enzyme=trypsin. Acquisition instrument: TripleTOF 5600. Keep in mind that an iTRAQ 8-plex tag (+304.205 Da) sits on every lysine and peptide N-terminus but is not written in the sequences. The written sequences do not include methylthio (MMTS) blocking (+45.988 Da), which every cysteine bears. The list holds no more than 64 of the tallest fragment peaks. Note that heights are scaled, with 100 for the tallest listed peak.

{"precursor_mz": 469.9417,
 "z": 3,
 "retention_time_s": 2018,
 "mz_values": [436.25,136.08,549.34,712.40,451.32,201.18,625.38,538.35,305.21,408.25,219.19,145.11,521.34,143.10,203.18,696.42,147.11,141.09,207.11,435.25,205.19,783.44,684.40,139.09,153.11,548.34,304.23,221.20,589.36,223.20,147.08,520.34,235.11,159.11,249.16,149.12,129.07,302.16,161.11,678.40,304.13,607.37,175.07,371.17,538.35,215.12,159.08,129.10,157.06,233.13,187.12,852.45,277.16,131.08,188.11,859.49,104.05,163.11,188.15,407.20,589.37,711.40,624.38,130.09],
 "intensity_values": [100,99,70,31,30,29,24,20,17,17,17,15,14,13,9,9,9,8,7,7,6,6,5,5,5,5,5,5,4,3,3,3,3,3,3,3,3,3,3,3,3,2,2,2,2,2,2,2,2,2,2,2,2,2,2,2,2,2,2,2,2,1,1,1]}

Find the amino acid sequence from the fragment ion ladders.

Precursor record: m/z 469.9417 | charge 3+ | neutral mass 1406.803 Da.

From a start of water plus a proton (19.018), the y ions read from the C-terminal end:
y1 451.32: +432.30 = K(+304.21)
y2 538.35: +87.03 = S
y3 625.38: +87.03 = S
y4 696.42: +71.04 = A
y5 859.49: +163.07 = Y
How far from the last y ion to MH+? 548.32 = a gap that fits F + P, or L/I + M, after taking off the terminal +304.21 (order open)

b series, read from the N-terminus, starting from a proton (1.007):
b1 436.25: +435.24 = M with the terminal +304.21
b2 549.34: +113.09 = L/I
b3 712.40: +163.06 = Y
b4 783.44: +71.04 = A
The last b ion falls 606.36 short of MH+ minus water, which corresponds to a gap, left open

This spectrum was matched to MIYASSK, which has a computed mass of 1406.805 Da. The masses do not tell L from I, so that choice is not read from the ladders.

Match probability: 99%
Interpreted peaks:
immonium M: 104.05
int. AS-CO: 131.08
immonium Y: 136.08
int. SS-CO: 147.08
int. SS-H2O: 157.06
int. AS: 159.08
int. SS: 175.07
int. YA-CO: 207.11
int. YA: 235.11
intact tag: 305.21
a1: 408.25
b1: 436.25
y1: 451.32
y2-H2O: 520.34
a2: 521.34
y2: 538.35
b2: 549.34
y3-H2O: 607.37
y3: 625.38
y4-H2O: 678.40
a3: 684.40
y4: 696.42
b3: 712.40
b4: 783.44
b5-H2O: 852.45
y5: 859.49